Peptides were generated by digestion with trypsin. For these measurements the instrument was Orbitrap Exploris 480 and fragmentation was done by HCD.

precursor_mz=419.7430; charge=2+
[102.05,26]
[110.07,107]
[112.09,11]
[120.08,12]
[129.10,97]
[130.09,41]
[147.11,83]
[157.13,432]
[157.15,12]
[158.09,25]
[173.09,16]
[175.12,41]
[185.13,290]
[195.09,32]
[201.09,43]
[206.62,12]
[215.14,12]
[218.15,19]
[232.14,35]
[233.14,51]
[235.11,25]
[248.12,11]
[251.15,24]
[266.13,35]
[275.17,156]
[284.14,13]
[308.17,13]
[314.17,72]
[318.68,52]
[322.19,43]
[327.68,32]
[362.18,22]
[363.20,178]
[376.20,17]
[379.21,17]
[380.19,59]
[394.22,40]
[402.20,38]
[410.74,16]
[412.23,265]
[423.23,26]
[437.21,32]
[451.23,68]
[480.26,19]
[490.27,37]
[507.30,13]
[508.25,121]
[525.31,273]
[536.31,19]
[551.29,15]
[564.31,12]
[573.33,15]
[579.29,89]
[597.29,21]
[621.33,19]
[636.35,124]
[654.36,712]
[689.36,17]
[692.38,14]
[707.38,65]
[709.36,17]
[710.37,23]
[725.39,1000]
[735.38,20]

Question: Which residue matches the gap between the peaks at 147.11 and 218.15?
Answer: Taking the difference yields 71.04, in agreement with alanine (A), residue mass 71.04.

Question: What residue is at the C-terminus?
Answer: K, lysine.

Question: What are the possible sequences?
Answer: LAELHGAK
Assignment confidence: 99%

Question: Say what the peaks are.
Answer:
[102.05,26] imm. E
[110.07,107] imm. H
[112.09,11] unassigned
[120.08,12] unassigned
[129.10,97] y1-H2O
[130.09,41] y1-NH3
[147.11,83] y1
[157.13,432] a2
[157.15,12] unassigned
[158.09,25] unassigned
[173.09,16] internal AE-CO
[175.12,41] unassigned
[185.13,290] b2
[195.09,32] internal HG
[201.09,43] internal AE
[206.62,12] y4++
[215.14,12] unassigned
[218.15,19] y2
[232.14,35] unassigned
[233.14,51] unassigned
[235.11,25] unassigned
[248.12,11] unassigned
[251.15,24] internal LH
[266.13,35] internal HGA
[275.17,156] y3
[284.14,13] unassigned
[308.17,13] internal LHG
[314.17,72] b3
[318.68,52] y6-H2O++
[322.19,43] unassigned
[327.68,32] y6++
[362.18,22] internal ELH-H2O
[363.20,178] y7++
[376.20,17] unassigned
[379.21,17] internal LHGA
[380.19,59] internal ELH
[394.22,40] y4-H2O
[402.20,38] unassigned
[410.74,16] prec-H2O++
[412.23,265] y4
[423.23,26] unassigned
[437.21,32] internal ELHG
[451.23,68] internal AELH
[480.26,19] unassigned
[490.27,37] unassigned
[507.30,13] unassigned
[508.25,121] unassigned
[525.31,273] y5
[536.31,19] a5
[551.29,15] unassigned
[564.31,12] b5
[573.33,15] unassigned
[579.29,89] unassigned
[597.29,21] unassigned
[621.33,19] b6
[636.35,124] y6-H2O
[654.36,712] y6
[689.36,17] unassigned
[692.38,14] b7
[707.38,65] y7-H2O
[709.36,17] unassigned
[710.37,23] unassigned
[725.39,1000] y7
[735.38,20] unassigned

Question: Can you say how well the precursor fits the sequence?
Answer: m/z (calc) = 419.7427; error = +0.7 ppm.

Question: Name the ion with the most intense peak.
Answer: mz=725.39; ion=y7; description=the last 7 residues (AELHGAK), charge 1+

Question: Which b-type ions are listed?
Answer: b2, b3, b5, b6 and b7.